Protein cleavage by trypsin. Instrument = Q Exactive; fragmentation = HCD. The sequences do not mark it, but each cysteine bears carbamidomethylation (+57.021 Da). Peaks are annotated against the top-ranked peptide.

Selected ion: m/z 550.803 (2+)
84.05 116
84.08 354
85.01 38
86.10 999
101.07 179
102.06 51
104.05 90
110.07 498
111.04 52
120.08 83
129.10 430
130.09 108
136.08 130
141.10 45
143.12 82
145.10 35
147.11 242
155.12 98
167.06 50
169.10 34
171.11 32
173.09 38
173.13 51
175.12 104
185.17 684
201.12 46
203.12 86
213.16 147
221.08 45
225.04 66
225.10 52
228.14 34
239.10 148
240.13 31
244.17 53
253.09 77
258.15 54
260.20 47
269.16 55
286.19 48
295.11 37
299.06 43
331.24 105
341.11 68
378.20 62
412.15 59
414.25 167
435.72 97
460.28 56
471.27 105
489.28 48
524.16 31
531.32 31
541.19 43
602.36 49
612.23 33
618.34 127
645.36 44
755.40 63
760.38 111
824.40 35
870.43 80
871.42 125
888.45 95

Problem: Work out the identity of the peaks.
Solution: 86.10 -> imm. L/I, 185.17 -> a2, 129.10 -> y1-H2O, 84.08 -> imm. K-NH3, 147.11 -> y1, 101.07 -> imm. Q, 213.16 -> b2, 871.42 -> y8-NH3, 84.05 -> imm. E-H2O, 760.38 -> y7, 130.09 -> y1-NH3, 331.24 -> y3, 435.72 -> y8-H2O²⁺, 888.45 -> y8, 870.43 -> y8-H2O, 460.28 -> y4, 102.06 -> imm. E, 260.20 -> y2, 645.36 -> y6, 228.14 -> int VQ, 531.32 -> y5

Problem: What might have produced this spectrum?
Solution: LVQDNAEALK (99%)